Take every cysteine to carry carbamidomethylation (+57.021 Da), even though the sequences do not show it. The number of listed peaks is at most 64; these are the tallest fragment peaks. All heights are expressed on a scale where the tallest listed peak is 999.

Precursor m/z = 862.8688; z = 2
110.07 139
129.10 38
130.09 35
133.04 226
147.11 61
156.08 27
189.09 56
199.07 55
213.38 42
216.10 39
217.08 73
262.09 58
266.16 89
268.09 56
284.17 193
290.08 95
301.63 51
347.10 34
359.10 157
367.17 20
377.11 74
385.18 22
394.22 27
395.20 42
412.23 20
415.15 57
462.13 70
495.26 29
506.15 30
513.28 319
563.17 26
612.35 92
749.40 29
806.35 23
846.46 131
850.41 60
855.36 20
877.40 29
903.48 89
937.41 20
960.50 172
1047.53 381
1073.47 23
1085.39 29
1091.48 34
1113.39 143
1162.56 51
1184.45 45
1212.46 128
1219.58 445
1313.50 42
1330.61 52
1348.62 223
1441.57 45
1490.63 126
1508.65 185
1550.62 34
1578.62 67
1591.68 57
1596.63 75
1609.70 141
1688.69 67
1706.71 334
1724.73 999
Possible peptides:
1) DTCEGDSGGPHVTQHK, probability 0.99
Modifications: only the fixed ones; Molecular formula: C68H105N23O28S; Calculated monoisotopic mass: 1723.7220 Da; Intensity explained: 85%; Backbone bonds with an ion: 15 of 15; Taxon: Xenopus laevis
Fragment ions: 147.11 is y1 | 284.17 is y2 | 412.23 is y3 | 513.28 is y4 | 612.35 is y5 | 749.40 is y6 | 846.46 is y7 | 903.48 is y8 | 960.50 is y9 | 1047.53 is y10 | 1162.56 is y11 | 1219.58 is y12 | 1348.62 is y13 | 1508.65 is y14 | 1609.70 is y15 | 217.08 is b2 | 377.11 is b3 | 506.15 is b4 | 563.17 is b5 | 1113.39 is b11 | 1212.46 is b12 | 1313.50 is b13 | 1441.57 is b14 | 1578.62 is b15 | 129.10 is y1-H2O | 130.09 is y1-NH3 | 266.16 is y2-H2O | 394.22 is y3-H2O | 395.20 is y3-NH3 | 495.26 is y4-H2O | 1330.61 is y13-H2O | 1490.63 is y14-H2O | 1591.68 is y15-H2O | 199.07 is b2-H2O | 359.10 is b3-H2O | 189.09 is a2 | 1085.39 is a11 | 1550.62 is a15 | 1724.73 is precursor | 262.09 is internal TC | 290.08 is internal CE | 347.10 is internal CEG | 367.17 is internal TQH | 462.13 is internal CEGD | 110.07 is imm H | 133.04 is imm C(cam)

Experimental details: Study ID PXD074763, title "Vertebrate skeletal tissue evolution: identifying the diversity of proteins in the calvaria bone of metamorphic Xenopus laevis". The specimen is from Xenopus laevis. Conditions of this sample: material: calvaria bone (frontoparietal); time: stage NF60 (metamorphic tadpole). Digestion: trypsin. Note that the instrument was Q Exactive HF-X. Processing: isotope clusters collapsed and converted to charge 1; other peaks left as measured.